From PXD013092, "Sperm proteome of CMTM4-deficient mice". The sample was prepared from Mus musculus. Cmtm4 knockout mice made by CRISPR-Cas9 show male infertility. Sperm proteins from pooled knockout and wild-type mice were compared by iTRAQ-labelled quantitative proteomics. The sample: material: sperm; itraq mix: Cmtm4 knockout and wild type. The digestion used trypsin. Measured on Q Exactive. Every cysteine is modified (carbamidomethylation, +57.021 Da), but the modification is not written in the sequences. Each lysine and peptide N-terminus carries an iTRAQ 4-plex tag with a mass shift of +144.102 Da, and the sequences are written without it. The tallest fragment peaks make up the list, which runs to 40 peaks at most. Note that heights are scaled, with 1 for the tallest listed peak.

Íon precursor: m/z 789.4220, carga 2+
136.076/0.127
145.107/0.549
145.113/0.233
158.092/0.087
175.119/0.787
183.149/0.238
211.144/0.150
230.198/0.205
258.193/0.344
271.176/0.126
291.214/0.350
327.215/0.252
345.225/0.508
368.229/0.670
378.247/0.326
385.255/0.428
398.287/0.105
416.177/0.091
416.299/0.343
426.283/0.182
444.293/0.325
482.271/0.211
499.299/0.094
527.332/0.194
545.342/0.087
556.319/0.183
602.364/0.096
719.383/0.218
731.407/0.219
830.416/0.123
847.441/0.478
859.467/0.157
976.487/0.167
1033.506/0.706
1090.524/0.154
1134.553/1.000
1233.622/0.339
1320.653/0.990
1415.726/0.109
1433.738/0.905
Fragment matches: [(136.076, "Y immonium"), (158.092, "y1-17"), (175.119, "y1"), (183.149, "PI-28 internal"), (211.144, "PI internal"), (230.198, "a1"), (258.193, "b1"), (271.176, "y2-17"), (327.215, "b2-18"), (345.225, "b2"), (368.229, "y3-17"), (385.255, "y3"), (416.177, "TGEQ internal"), (416.299, "a3"), (426.283, "b3-18"), (444.293, "b3"), (482.271, "y4-17"), (499.299, "y4"), (527.332, "b4-18"), (545.342, "b4"), (556.319, "y5"), (602.364, "b5"), (719.383, "y6"), (731.407, "b6"), (830.416, "y7-17"), (847.441, "y7"), (859.467, "b7"), (976.487, "y8"), (1033.506, "y9"), (1134.553, "y10"), (1233.622, "y11"), (1320.653, "y12")]
Top hit: LSVTGEQYGNPIR
Confidence in the match: confident, 99%
Alternatives: none found
Mods: only the fixed ones
Molecular formula: C66[13C]3H112N19[15N]O22
Calculated mass: 1576.8331 Da
Matched intensity: 79%
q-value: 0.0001
From protein: Stromal cell-derived factor 2-like protein 1 (Sdf2l1, Q9ESP1)
Protein's organism: Mus musculus
Neutral mass: 1576.829 Da